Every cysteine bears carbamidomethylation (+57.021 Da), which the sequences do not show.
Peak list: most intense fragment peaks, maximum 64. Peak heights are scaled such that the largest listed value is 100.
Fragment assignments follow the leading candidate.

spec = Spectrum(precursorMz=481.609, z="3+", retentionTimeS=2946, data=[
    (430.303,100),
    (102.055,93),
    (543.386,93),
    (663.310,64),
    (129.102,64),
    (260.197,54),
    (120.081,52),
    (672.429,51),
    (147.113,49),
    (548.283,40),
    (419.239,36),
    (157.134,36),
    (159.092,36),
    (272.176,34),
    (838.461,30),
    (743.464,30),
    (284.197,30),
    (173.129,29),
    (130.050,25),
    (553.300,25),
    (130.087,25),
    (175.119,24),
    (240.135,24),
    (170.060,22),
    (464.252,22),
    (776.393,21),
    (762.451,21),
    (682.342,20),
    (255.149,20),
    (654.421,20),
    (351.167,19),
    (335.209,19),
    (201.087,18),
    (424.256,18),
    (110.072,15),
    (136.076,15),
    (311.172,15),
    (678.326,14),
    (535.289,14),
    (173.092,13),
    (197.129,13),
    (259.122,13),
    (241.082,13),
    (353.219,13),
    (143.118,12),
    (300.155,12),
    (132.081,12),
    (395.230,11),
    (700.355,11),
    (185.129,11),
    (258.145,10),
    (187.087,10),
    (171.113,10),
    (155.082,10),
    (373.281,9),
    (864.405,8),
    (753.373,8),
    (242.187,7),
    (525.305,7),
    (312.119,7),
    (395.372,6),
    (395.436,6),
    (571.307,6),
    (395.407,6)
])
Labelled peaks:
147.113 y1+ +K
260.197 y2+ +L
373.281 y3+ +L
430.303 y4+ +G
543.386 y5+ +L
672.429 y6+ +E
743.464 y7+ +A
258.145 b2+ +EK
571.307 b5+ +LAE
700.355 b6+ +E
129.102 y1-H2O+
130.087 y1-NH3+
242.187 y2-H2O+
654.421 y6-H2O+
240.135 b2-H2O+
353.219 b3-H2O+
424.256 b4-H2O+
553.300 b5-H2O+
682.342 b6-H2O+
753.373 b7-H2O+
102.055 a1+
143.118 LG-CO internal
157.134 LA-CO internal
171.113 LG internal
173.092 AE-CO internal
185.129 LA internal
201.087 AE internal
284.197 LGL internal
300.155 ELG internal
Matches: {"EKLAEEAELGLLK": "99%"}
Modified residues: none
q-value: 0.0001
Protein: Eukaryotic translation initiation factor 3 subunit J (A0A3Q0KCF8)
Residues: 91-103
Stretches of unproven order: E1-K2, L3-E5
Looks chimeric with: WIDEPFR [z=2] - y1+ 175.119, y3+ 419.239, y4+ 548.283, y5+ 663.310, y6+ 776.393

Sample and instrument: The sample comes from Schistosoma mansoni. Experimental condition: material: esophageal fragment; time: adult, 45 days after mouse infection. Digestion protease: trypsin.